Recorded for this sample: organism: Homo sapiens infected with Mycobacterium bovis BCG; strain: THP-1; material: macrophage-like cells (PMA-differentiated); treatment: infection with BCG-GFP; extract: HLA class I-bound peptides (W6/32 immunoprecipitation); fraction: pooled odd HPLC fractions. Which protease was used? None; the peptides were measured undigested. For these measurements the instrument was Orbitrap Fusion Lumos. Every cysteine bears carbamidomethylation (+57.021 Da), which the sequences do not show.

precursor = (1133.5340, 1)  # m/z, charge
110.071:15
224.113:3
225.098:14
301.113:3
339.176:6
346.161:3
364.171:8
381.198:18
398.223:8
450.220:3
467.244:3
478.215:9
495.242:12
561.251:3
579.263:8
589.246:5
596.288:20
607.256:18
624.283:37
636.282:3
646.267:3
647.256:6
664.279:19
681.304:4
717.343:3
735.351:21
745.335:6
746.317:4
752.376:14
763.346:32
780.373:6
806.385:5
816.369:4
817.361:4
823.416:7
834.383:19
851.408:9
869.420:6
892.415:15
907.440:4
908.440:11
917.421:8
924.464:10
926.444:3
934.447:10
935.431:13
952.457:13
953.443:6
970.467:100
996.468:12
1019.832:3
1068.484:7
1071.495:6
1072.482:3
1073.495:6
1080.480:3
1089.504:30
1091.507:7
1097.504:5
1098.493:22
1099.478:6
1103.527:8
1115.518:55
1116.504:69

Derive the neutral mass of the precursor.
That works out to 1132.527 Da: (m/z − 1.00728) × 1.

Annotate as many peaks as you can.
y9	996.468
b2 +HS	225.098
b3 +R	381.198
b4 +N	495.242
b5 +E	624.283
b6 +G	681.304
b7 +V	780.373
b8 +A	851.408
b9 +T	952.457
y8-NH3	892.415
b5-NH3	607.256
b6-NH3	664.279
b7-NH3	763.346
b8-NH3	834.383
b9-H2O	934.447
b9-NH3	935.431
a4	467.244
a5	596.288
a7	752.376
a8	823.416
a9	924.464
prec-H2O	1115.518
prec-NH3	1116.504
NEG internal	301.113
immonium H	110.071

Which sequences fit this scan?
HSRNEGVATY [99%]

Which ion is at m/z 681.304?
That's b6 at m/z 681.304, in other words the first 6 residues (HSRNEG), charge 1+.

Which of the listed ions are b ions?
b2, b3, b4, b5, b6, b7, b8 and b9.